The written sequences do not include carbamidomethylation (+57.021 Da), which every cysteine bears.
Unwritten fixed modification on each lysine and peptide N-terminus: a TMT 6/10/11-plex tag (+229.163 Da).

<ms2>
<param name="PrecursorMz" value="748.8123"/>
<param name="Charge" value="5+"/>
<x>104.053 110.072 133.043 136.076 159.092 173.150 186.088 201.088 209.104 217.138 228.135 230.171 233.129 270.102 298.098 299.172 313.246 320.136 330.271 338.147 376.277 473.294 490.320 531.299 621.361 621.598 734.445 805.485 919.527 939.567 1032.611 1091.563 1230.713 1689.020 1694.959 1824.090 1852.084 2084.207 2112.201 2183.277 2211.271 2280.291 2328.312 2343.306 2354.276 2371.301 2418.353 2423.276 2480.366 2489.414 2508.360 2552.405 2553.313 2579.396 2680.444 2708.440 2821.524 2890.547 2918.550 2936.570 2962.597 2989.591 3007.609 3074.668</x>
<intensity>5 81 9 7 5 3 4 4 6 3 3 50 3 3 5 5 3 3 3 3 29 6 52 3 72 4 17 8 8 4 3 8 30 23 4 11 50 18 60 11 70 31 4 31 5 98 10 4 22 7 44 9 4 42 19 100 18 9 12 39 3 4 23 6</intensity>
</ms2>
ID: TAENKLDTKYPYVCHAELNAIMNK (99%)
Modifications: only the fixed ones | Error: +0.1 ppm | Source protein: Deoxycytidylate deaminase (DCTD, P32321) | Protein positions: 70-93 | Species: Homo sapiens | Observed mass: 3739.025 Da
Assignments:
376.277  y1+ +K
490.320  y2+ +N
621.361  y3+ +M
734.445  y4+ +I
805.485  y5+ +A
919.527  y6+ +N
1032.611  y7+ +L
531.299  b3+ +TAE
1230.713  b7+
1689.020  b9+ +TK
1852.084  b10+ +Y
2112.201  b12+ +PY
2211.271  b13+ +V
2371.301  b14+ +C
2508.360  b15+ +H
2579.396  b16+ +A
2708.440  b17+ +E
2821.524  b18+ +L
473.294  y2-NH3+
2354.276  b14-NH3+
2918.550  b19-NH3+
2989.591  b20-NH3+
1824.090  a10+
2084.207  a12+
2183.277  a13+
2343.306  a14+
2480.366  a15+
2680.444  a17+
186.088  internal NA
201.088  internal AE
209.104  internal HA
228.135  internal LN
270.102  internal CH-CO
298.098  internal CH
299.172  internal LNA
320.136  internal HAE-H2O
338.147  internal HAE
104.053  immonium M
110.072  immonium H
133.043  immonium C(cam)
136.076  immonium Y
230.171  cleaved tag

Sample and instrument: Sample origin: Homo sapiens. Sample details: strain: iPSC line with NKX2-1 GFP and SFTPC tdTomato reporters; material: iPSC-derived alveolar epithelial type 2 cells; genotype: doxycycline-inducible KRAS G12D in AAVS1; extract: whole proteome; tmt mix: doxycycline vs vehicle. Protease: trypsin. Run on Q Exactive HF-X. Charge deconvolution was applied to those fragments whose charge was readable.